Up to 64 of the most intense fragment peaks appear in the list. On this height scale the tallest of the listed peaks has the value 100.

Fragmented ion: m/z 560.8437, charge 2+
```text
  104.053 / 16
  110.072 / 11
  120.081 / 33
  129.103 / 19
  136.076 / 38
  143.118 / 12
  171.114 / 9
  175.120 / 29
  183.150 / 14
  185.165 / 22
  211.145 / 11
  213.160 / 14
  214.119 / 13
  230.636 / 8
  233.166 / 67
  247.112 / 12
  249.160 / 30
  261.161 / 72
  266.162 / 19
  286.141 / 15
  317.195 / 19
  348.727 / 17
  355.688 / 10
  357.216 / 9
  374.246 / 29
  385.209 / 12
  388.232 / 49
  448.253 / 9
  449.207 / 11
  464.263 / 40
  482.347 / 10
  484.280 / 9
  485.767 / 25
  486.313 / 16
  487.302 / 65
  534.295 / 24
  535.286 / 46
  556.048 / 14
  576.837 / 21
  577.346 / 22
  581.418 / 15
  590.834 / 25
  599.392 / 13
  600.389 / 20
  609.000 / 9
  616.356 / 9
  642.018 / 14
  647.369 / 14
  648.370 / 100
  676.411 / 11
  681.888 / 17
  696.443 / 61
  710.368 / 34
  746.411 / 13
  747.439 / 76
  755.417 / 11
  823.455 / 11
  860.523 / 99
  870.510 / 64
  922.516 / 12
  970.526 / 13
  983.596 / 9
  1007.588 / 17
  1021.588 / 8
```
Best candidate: IFLVLSATTR (confident, 99%)
Modifications: none | Chemical formula: C52H89N13O14 | Calculated mass: 1119.6652 Da | Mass error: +6.8 ppm | Share of listed intensity explained: 36% | Backbone bonds with an ion: 7 of 9 | Source protein: Flagellar biosynthesis protein FlhF (SAMN02745219_01568, A0A1M6FVQ5) | Neutral mass: 1119.673 Da
Ion assignments: {"120.081": "Imm-F", "175.120": "y1", "233.166": "a2", "261.161": "b2", "374.246": "b3", "448.253": "y4", "535.286": "y5", "648.370": "y6", "747.439": "y7", "860.523": "y8", "1007.588": "y9"}
Further peaks fit a co-eluting peptide: VNIVVHGHNPLLSEMIVAAAR (4+), giving b2 214.119, y3 317.195, y4 388.232, y5 487.302, y6 600.389, b9 970.526

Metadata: The biological material was derived from Desulfofundulus sp. TPOSR. Experimental condition: strain: TPOSR (DSM 110707); genome: GCF_011393055.1; material: cells; treatment: lactate (20 mM) as electron donor; time: mid-exponential phase. Proteins were cut into peptides with trypsin. MS instrument: Orbitrap Exploris 480 | fragmentation: HCD.